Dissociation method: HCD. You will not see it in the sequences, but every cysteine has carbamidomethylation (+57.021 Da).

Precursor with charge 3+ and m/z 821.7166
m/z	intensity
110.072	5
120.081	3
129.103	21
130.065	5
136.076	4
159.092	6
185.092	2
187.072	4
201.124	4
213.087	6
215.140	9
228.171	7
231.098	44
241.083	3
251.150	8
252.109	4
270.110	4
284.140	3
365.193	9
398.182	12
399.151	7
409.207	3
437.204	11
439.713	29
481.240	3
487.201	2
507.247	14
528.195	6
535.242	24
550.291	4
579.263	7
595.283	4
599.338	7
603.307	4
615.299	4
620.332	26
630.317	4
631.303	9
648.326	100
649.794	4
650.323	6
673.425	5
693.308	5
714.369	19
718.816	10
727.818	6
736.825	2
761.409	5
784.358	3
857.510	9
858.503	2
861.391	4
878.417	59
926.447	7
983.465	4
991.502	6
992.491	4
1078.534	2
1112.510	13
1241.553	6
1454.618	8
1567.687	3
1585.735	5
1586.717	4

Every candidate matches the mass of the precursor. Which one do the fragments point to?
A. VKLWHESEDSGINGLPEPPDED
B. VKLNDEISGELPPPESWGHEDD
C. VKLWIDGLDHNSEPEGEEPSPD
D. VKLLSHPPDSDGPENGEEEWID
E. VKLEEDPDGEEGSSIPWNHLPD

Which one? E, VKLEEDPDGEEGSSIPWNHLPD. Matched b and y ions: 2 for A, 1 for B, 2 for C, 1 for D and 18 for E.

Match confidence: 99%
Annotated peaks: immonium H 110.072, immonium W 159.092, int GE 187.072, int SI 201.124, y2-H2O 213.087, b2 228.171, y2 231.098, int HL 251.150, int NH 252.109, int PDG 270.110, int PW 284.140, int NHL 365.193, int PWN 398.182, int PDGE 399.151, y7 2+ 439.713, y4 481.240, int LEED 487.201, int PDGEE 528.195, int PWNH 535.242, y5 595.283, b5 599.338, int PWNHL 648.326, b12 2+ 649.794, b13 2+ 693.308, b6 714.369, b14-H2O 2+ 727.818, b14 2+ 736.825, b15-H2O 2+ 784.358, y7-NH3 861.391, y7 878.417, b8 926.447, b9 983.465, y8 991.502, y9 1078.534, b10 1112.510, b11 1241.553, b14-H2O 1454.618, b15 1585.735